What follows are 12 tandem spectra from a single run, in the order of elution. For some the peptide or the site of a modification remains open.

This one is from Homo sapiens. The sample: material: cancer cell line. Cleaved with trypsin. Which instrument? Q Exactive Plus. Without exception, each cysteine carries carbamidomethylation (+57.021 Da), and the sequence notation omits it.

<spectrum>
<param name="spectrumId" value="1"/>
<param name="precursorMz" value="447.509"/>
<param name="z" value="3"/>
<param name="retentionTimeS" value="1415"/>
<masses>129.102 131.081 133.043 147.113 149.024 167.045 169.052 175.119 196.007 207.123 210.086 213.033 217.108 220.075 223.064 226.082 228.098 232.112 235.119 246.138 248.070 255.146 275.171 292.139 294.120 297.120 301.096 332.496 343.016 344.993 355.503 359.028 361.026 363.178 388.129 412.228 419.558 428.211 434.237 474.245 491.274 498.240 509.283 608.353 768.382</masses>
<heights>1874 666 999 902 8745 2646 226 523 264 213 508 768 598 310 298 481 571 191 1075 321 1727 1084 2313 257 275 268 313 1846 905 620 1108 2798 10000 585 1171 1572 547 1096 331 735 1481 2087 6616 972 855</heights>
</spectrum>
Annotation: 147.113 y1 +K | 275.171 y3 +GA | 412.228 y4 +H | 509.283 y5 +P | 255.146 y5(2+) | 608.353 y6 +V | 768.382 y7 +C | 428.211 y8(2+) +S | 248.070 b2 +SC | 129.102 y1-H2O | 498.240 y10-H3PO4(2+) | 388.129 b4-H3PO4 | 220.075 a2 | 292.139 int(PHG) | 363.178 int(PHGA) | 133.043 C(cam) immonium
Putative peptide: SCS(+79.97)ASCVPHGAK 0.95
Modified residues: phosphorylation on S3
Precursor neutral mass: 1339.505 Da

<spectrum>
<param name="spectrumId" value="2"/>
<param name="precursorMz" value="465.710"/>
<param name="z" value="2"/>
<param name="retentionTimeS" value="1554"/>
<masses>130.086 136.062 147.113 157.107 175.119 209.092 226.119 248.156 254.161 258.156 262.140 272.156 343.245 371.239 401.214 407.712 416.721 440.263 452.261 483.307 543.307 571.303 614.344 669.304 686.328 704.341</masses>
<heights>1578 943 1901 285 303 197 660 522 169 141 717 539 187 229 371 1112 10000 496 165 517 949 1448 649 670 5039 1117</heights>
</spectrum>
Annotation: 147.113 y1 +K | 262.140 y2 +D | 258.156 b2 +RT | 371.239 b3 +L | 130.086 y1-NH3 | 440.263 b4-H3PO4 | 571.303 b5-H3PO4 | 686.328 b6-H3PO4 | 343.245 a3 | 416.721 prec-H3PO4(2+)
Putative peptide: RTLS(+79.97)MDK 0.99
Modified residues: phosphorylation on S4
Precursor neutral mass: 929.405 Da

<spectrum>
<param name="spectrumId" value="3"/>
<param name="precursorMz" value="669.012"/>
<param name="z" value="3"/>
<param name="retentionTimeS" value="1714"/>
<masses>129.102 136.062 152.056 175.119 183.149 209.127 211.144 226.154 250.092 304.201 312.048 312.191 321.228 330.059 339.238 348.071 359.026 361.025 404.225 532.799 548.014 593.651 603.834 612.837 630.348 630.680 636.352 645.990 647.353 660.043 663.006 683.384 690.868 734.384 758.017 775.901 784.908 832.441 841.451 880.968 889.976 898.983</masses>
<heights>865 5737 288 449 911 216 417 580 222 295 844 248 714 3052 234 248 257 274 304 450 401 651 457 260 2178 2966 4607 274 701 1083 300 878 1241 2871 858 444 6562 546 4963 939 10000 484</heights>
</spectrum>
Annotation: 175.119 y1 +R | 404.225 y3 +TQ | 226.154 b2 +KP | 339.238 b3 +L | 612.837 b12(2+) | 532.799 y9-H3PO4(2+) | 647.353 y12-H3PO4(2+) | 690.868 y13-H3PO4(2+) | 734.384 y14-H3PO4(2+) | 784.908 y15-H3PO4(2+) | 841.451 y16-H3PO4(2+) | 889.976 y17-H3PO4(2+) | 209.127 b2-NH3 | 321.228 b3-H2O | 603.834 b12-H2O(2+) | 636.352 prec-H3PO4(3+) | 663.006 prec-H2O(3+) | 183.149 int(PL-CO) | 211.144 int(PL) | 312.191 int(PLT)
Putative peptide: KPLTSSSAAPQRPIS(+79.97)TQR 0.95
Modified residues: phosphorylation on S15
Precursor neutral mass: 2004.014 Da

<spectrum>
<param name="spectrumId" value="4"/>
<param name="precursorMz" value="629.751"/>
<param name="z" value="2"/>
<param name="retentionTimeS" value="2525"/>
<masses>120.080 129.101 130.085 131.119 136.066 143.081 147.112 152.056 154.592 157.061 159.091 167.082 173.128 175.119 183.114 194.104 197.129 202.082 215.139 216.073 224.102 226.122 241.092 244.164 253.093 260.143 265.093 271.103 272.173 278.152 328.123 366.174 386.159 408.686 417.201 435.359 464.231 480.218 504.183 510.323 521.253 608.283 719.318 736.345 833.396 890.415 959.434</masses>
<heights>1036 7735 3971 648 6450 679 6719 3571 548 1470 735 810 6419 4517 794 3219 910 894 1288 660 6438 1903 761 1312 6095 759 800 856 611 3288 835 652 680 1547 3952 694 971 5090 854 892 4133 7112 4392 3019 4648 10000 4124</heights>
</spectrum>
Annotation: 147.112 y1 +K | 278.152 y2 +M | 464.231 y3 +W | 521.253 y4 +G | 608.283 y5 +S | 736.345 y6 +Q | 833.396 y7 +P | 417.201 y7(2+) | 890.415 y8 +G | 202.082 b2 +NS | 129.101 y1-H2O | 130.085 y1-NH3 | 260.143 y2-H2O | 719.318 y6-NH3 | 408.686 y7-NH3(2+) | 959.434 y9-H3PO4 | 480.218 y9-H3PO4(2+) | 271.103 b3-H3PO4 | 328.123 b4-H3PO4 | 159.091 W immonium
Putative peptide: NSS(+79.97)GPQSGWMK 0.85; else NS(+79.97)SGPQSGWMK 0.10
Localization is not certain.
Modified residues: phosphorylation on S3
Precursor neutral mass: 1257.487 Da

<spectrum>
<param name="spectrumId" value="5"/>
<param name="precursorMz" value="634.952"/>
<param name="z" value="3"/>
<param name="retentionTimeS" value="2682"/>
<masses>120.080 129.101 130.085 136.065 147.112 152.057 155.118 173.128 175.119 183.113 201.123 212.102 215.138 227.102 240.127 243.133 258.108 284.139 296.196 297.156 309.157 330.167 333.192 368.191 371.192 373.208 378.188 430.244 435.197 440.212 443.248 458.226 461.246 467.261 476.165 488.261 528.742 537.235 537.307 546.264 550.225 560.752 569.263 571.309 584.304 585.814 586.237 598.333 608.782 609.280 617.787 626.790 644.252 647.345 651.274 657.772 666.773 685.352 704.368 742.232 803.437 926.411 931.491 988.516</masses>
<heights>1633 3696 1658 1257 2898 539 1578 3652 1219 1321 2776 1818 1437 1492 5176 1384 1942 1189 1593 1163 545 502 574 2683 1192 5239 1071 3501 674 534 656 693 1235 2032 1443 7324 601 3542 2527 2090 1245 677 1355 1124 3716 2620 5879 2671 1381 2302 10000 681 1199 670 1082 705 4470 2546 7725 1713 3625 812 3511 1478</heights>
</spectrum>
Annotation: 147.112 y1 +K | 373.208 y3 +PE | 584.304 y5 +PN | 685.352 y6 +T | 666.773 y12(2+) | 201.123 b2 +IS | 443.248 b4 +LE | 571.309 b5 +Q | 129.101 y1-H2O | 130.085 y1-NH3 | 284.139 y5-NH3(2+) | 569.263 y11-H3PO4(2+) | 617.787 y12-H3PO4(2+) | 657.772 y12-H2O(2+) | 183.113 b2-H2O | 296.196 b3-H2O | 173.128 a2 | 309.157 int(PPN) | 330.167 int(SLE) | 371.192 int(LEQ) | 458.226 int(SLEQ)
Putative peptide: ISLEQPPNGS(+79.97)DTPNPEK 0.95
Modified residues: phosphorylation on S10
Precursor neutral mass: 1901.834 Da

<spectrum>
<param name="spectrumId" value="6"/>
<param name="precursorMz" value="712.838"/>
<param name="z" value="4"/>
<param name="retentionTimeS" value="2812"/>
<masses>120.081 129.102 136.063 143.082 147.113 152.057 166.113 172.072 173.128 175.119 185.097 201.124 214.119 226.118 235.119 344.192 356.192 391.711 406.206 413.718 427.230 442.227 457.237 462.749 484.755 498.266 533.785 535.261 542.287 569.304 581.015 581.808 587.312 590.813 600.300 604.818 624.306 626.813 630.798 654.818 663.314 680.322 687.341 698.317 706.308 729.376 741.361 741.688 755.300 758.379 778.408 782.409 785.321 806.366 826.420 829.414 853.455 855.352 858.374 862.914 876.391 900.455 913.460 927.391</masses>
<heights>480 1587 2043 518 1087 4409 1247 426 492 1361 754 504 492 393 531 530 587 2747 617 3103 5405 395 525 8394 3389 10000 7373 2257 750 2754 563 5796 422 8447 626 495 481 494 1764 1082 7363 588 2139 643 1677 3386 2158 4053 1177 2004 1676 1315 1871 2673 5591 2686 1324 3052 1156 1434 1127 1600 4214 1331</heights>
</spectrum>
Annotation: 147.113 y1 +K | 729.376 y6 | 826.420 y7 +P | 413.718 y7(2+) | 913.460 y8 +S | 457.237 y8(2+) | 201.124 b2 +LS | 855.352 b15(2+) | 129.102 y1-H2O | 806.366 b15-H3PO4(2+) | 862.914 b16-H3PO4(2+) | 173.128 a2 | 120.081 F immonium
Putative peptide: LSPHAFKTES(+79.97)GEETDLISPPQEEVK 0.35; else LS(+79.97)PHAFKTESGEETDLISPPQEEVK 0.25; else LSPHAFKT(+79.97)ESGEETDLISPPQEEVK 0.25; else another sequence or form 0.15
Localization is not certain.
Precursor neutral mass: 2847.323 Da

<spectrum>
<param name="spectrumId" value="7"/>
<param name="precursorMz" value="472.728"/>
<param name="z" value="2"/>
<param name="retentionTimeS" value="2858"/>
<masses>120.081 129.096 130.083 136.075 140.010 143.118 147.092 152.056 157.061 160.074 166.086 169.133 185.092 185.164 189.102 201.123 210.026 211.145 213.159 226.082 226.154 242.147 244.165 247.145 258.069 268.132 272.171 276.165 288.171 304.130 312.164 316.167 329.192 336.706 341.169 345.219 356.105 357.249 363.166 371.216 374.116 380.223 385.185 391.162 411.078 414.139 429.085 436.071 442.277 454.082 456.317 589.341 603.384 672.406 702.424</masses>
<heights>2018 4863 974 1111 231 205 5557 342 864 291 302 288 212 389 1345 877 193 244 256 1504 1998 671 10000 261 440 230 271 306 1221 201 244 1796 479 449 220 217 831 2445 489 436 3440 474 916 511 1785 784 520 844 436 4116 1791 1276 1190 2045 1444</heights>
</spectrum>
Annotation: 244.165 y2 +PK | 357.249 y3 +L | 456.317 y4 +V | 603.384 y5 +F | 226.154 y2-H2O | 672.406 y6-H3PO4 | 336.706 y6-H3PO4(2+) | 380.223 y7-H3PO4(2+) | 157.061 b2-H2O | 391.162 b4-H3PO4 | 414.139 int(S(+79.97)FV) | 120.081 F immonium
Putative peptide: SSS(+79.97)FVLPK 0.90; else SS(+79.97)SFVLPK 0.10
Localization is not certain.
Modified residues: phosphorylation on S3
Precursor neutral mass: 943.441 Da

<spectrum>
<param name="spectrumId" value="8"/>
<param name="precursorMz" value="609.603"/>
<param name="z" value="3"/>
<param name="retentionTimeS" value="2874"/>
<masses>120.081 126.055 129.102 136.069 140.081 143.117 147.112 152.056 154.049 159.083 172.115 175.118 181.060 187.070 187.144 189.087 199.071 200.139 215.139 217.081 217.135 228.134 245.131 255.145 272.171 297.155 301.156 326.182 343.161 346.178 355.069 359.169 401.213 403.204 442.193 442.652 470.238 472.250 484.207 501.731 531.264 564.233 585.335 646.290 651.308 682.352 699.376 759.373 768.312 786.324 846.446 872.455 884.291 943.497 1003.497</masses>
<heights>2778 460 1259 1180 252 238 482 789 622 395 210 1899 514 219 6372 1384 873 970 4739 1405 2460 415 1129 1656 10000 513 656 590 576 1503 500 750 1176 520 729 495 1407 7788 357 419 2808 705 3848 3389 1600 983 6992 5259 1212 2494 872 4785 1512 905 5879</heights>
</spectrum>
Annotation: 175.118 y1 +R | 272.171 y2 +P | 401.213 y3 +E | 472.250 y4 +A | 585.335 y5 +I | 699.376 y6 +N | 846.446 y7 +F | 943.497 y8 +P | 217.081 b2 +SE | 442.652 b7(2+) | 255.145 y2-NH3 | 682.352 y6-NH3 | 199.071 b2-H2O | 786.324 b7-H3PO4 | 442.193 b8-H3PO4(2+) | 189.087 a2 | 200.139 int(NI-CO) | 228.134 int(NI) | 359.169 int(PFN) | 120.081 F immonium
Putative peptide: SES(+79.97)QKEDPFNIAEPR 0.80; else S(+79.97)ESQKEDPFNIAEPR 0.15
Localization is not certain.
Precursor neutral mass: 1825.787 Da

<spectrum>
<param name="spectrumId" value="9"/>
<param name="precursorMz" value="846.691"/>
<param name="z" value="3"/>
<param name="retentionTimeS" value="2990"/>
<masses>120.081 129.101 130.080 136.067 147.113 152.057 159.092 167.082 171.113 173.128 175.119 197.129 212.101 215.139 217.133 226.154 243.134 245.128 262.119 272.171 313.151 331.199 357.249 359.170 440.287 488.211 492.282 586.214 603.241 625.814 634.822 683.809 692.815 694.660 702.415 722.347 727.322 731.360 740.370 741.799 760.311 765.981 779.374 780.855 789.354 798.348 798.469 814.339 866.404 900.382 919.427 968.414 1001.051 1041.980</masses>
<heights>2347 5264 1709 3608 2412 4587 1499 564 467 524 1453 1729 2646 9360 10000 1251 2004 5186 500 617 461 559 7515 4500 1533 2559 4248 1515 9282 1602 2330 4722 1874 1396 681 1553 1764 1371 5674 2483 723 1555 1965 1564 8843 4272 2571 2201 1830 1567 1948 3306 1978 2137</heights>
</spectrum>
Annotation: 147.113 y1 +K | 357.249 y3 +PL | 313.151 y5(2+) +ST(+79.97) | 722.347 y6 +P | 779.374 y7 +G | 866.404 y8 +S | 741.799 y13(2+) | 765.981 y20(3+) | 243.134 b2 +EI | 129.101 y1-H2O | 440.287 y4-H3PO4 | 692.815 y13-H3PO4(2+) | 215.139 a2 | 359.170 int(PFN) | 488.211 int(PFNE) | 603.241 int(PFNED) | 120.081 F immonium
Putative peptide: EIPFNEDPNPNTHS(+79.97)SGPST(+79.97)PLK 0.50; else EIPFNEDPNPNT(+79.97)HSSGPST(+79.97)PLK 0.25; else EIPFNEDPNPNTHSS(+79.97)GPST(+79.97)PLK 0.10; else another sequence or form 0.15
Localization is not certain.
Precursor neutral mass: 2537.051 Da

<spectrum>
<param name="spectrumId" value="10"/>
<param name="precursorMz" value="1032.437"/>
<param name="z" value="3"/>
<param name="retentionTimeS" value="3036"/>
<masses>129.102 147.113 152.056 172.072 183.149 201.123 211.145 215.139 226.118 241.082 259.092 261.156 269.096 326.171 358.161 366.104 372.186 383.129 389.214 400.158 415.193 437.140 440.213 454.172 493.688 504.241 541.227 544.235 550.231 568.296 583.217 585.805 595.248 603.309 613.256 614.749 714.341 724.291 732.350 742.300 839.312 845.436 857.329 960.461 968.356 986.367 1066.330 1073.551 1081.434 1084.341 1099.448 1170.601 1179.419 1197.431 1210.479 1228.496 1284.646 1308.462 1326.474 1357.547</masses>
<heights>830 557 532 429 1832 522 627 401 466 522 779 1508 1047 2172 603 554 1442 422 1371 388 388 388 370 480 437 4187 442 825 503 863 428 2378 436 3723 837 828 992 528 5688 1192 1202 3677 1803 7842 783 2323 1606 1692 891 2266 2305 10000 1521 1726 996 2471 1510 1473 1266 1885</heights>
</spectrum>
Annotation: 147.113 y1 +K | 261.156 y2 +N | 389.214 y3 +Q | 504.241 y4 +D | 603.309 y5 +V | 732.350 y6 +E | 845.436 y7 +I | 960.461 y8 +D | 1073.551 y9 +I | 1170.601 y10 +P | 585.805 y10(2+) | 1284.646 y11 +N | 415.193 b3 +ERE | 544.235 b4 +E | 1084.341 b8 | 1197.431 b9 +L | 1326.474 b10 +E | 129.102 y1-H2O | 372.186 y3-NH3 | 714.341 y6-H2O | 613.256 b5-H3PO4 | 742.300 b6-H3PO4 | 857.329 b7-H3PO4 | 986.367 b8-H3PO4 | 1066.330 b8-H2O | 493.688 b8-H3PO4(2+) | 1099.448 b9-H3PO4 | 1179.419 b9-H2O | 550.231 b9-H3PO4(2+) | 1228.496 b10-H3PO4 | 1308.462 b10-H2O | 614.749 b10-H3PO4(2+) | 1357.547 b11-H3PO4 | 172.072 int(NG) | 183.149 int(PI-CO) | 211.145 int(PI) | 241.082 int(EE-H2O) | 259.092 int(EE) | 326.171 int(PID) | 358.161 int(DEL) | 400.158 int(NGNN) | 440.213 int(NPID) | 568.296 int(PIDIE)
Putative peptide: EREES(+79.97)EDELEEANGNNPIDIEVDQNK 0.99
Modified residues: phosphorylation on S5
Precursor neutral mass: 3094.289 Da

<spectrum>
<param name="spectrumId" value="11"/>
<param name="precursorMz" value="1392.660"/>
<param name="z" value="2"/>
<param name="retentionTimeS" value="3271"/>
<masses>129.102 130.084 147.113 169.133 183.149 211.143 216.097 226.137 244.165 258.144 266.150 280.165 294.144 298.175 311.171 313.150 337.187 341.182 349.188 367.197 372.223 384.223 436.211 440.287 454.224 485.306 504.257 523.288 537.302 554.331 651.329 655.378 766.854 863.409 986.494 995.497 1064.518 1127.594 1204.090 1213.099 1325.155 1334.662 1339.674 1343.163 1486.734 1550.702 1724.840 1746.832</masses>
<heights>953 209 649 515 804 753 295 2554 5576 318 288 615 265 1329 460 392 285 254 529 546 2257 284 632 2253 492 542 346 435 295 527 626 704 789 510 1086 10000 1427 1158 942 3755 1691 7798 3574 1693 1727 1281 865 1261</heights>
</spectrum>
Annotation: 147.113 y1 +K | 244.165 y2 +P | 440.287 y4 +PV | 554.331 y5 +N | 655.378 y6 +T | 1127.594 y10 | 1339.674 y12 +PD | 1486.734 y13 +F | 1724.840 y15 +TH | 995.497 y18(2+) +PPA | 341.182 b4 | 129.102 y1-H2O | 130.084 y1-NH3 | 537.302 y5-NH3 | 986.494 y18-H2O(2+) | 523.288 b6-H2O | 183.149 int(PL-CO) | 211.143 int(PL) | 216.097 int(TN) | 266.150 int(PPA) | 280.165 int(PLS-H2O) | 298.175 int(PLS) | 311.171 int(NPV) | 313.150 int(TNP) | 367.197 int(PPAT) | 504.257 int(PPATH) | 651.329 int(PPATHF)
Putative peptide: GSVPLSSS(+79.97)PPATHFPDETEITNPVPK 0.55; else GSVPLS(+79.97)SSPPATHFPDETEITNPVPK 0.20; else GSVPLSS(+79.97)SPPATHFPDETEITNPVPK 0.10; else another sequence or form 0.15
Localization is not certain.
Precursor neutral mass: 2783.305 Da

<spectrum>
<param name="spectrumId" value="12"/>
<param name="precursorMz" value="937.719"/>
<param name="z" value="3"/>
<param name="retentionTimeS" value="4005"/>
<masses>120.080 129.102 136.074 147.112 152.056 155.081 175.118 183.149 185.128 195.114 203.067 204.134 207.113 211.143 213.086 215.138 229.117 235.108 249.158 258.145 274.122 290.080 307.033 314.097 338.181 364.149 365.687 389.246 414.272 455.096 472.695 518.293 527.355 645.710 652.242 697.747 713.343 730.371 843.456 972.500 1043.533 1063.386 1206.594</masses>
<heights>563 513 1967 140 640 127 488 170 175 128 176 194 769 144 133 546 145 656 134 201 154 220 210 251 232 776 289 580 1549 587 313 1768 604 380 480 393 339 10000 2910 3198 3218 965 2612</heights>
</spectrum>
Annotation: 175.118 y1 +R | 389.246 y3 +TL | 518.293 y4 +E | 730.371 y6 +PD | 365.687 y6(2+) | 843.456 y7 +I | 972.500 y8 +E | 1043.533 y9 +A | 1206.594 y10 +Y | 338.181 b3 +SHL | 645.710 b10(2+) | 713.343 y6-NH3 | 1063.386 b9-H3PO4 | 697.747 b12-H3PO4(2+) | 183.149 int(IP-CO) | 203.067 int(SD) | 207.113 int(YA-CO) | 211.143 int(IP) | 213.086 int(PD) | 215.138 int(TL) | 229.117 int(DI) | 235.108 int(YA) | 364.149 int(YAE) | 136.074 Y immonium
Putative peptide: SHLS(+79.97)ESCS(+79.97)IESDIYAEIPDETLR 0.30; else SHLS(+79.97)ES(+79.97)CSIESDIYAEIPDETLR 0.25; else SHLSES(+79.97)CS(+79.97)IESDIYAEIPDETLR 0.20; else another sequence or form 0.25
Localization is not certain.
Precursor neutral mass: 2810.135 Da